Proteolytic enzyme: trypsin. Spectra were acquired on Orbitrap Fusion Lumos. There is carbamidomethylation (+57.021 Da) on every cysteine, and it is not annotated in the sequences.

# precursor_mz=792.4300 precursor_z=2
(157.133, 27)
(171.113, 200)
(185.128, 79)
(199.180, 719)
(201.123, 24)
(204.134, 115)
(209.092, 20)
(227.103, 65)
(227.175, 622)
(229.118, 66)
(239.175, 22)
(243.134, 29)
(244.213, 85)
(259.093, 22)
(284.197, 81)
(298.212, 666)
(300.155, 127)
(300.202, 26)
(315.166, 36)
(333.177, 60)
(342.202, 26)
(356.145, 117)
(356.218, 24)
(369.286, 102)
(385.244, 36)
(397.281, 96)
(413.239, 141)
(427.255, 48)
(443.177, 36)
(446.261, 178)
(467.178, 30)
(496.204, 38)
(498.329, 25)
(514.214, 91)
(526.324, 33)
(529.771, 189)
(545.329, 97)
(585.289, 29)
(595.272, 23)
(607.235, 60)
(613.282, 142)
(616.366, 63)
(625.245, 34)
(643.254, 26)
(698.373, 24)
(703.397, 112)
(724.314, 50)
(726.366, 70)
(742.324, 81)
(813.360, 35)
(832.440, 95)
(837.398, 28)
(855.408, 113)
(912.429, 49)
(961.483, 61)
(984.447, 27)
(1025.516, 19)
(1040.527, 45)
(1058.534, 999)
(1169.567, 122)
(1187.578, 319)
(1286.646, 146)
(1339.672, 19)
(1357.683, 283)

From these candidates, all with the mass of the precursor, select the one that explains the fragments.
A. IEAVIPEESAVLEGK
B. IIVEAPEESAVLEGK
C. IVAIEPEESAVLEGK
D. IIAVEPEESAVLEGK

Answer: D
b and y ions that find a matching peak: 13 for A, 13 for B, 14 for C and 17 for D.

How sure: firm, 99%
Annotation: 157.133 int IA-CO, 171.113 int AV, 185.128 int IA, 199.180 a2, 201.123 int VE-CO, 204.134 y2, 209.092 int EP-H2O, 227.103 int EP, 227.175 b2, 229.118 int VE, 243.134 int LE, 259.093 int EE, 284.197 int IAV, 298.212 b3, 300.155 int AVE, 315.166 y3-H2O, 333.177 y3, 342.202 int VLE, 356.145 int EPE, 369.286 a4, 397.281 b4, 413.239 int IAVE, 443.177 int PEES, 446.261 y4, 498.329 a5, 514.214 int PEESA, 526.324 b5, 529.771 y10 2+, 545.329 y5, 585.289 y11-H2O 2+, 613.282 int PEESAV, 616.366 y6, 703.397 y7, 832.440 y8, 961.483 y9, 1040.527 y10-H2O, 1058.534 y10, 1169.567 y11-H2O, 1187.578 y11, 1286.646 y12, 1339.672 y13-H2O, 1357.683 y13